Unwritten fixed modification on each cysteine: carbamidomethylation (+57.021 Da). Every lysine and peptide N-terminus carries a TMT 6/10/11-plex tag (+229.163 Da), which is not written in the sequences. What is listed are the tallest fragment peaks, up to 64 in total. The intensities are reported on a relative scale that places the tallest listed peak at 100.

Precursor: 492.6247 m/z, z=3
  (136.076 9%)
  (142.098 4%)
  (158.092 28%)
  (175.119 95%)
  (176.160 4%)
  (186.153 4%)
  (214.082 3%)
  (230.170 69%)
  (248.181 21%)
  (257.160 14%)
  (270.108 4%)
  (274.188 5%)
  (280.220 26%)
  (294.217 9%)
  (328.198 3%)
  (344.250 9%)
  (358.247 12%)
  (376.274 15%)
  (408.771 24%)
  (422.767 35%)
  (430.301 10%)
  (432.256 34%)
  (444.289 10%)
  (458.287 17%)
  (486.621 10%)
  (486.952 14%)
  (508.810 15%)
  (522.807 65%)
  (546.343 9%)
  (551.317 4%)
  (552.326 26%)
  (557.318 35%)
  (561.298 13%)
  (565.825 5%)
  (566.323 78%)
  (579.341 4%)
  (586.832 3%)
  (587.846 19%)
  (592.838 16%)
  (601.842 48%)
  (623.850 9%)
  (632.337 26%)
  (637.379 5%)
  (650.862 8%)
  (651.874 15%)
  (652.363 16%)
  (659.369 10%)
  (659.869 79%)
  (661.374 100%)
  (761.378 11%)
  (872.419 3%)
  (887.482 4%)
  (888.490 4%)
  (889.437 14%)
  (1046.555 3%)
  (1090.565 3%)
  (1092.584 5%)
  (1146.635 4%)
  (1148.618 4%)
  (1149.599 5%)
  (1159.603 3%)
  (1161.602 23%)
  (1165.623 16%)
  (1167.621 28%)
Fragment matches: 158.092 y1-NH3 | 175.119 y1 | 230.170 tag ion | 257.160 y2-NH3 | 274.188 y2 | 294.217 b1^2 | 328.198 y3-NH3 | 358.247 b2^2 | 422.767 b3^2 | 432.256 y4 | 458.287 b4^2 | 486.621 precursor-H2O^3 | 486.952 precursor-NH3^3 | 522.807 b5^2 | 557.318 b6-H2O^2 | 561.298 y5 | 566.323 b6^2 | 592.838 b7-H2O^2 | 601.842 b7^2 | 632.337 y6 | 761.378 y7 | 872.419 y8-NH3 | 889.437 y8
Call: KQEAESAVR
P(correct): 99%
Next best: none
Modifications: only the fixed ones
Precursor error: +0.9 ppm
Explained intensity: 53%
Cleavages seen: 8 of 8
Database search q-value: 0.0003
From protein: DnaJ homolog subfamily C member 11 (DNAJC11, Q9NVH1)
Location: 435-443
Order taken from the database: none

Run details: The sample under study is from Homo sapiens. Sample details: material: lung tissue; clinical group: never-smoker lung adenocarcinoma without EGFR or ALK alteration; extract: tryptic peptides, high-pH reversed-phase fraction, global proteome; fraction: 14. The protease used was trypsin. Spectra were recorded on Q Exactive using HCD fragmentation.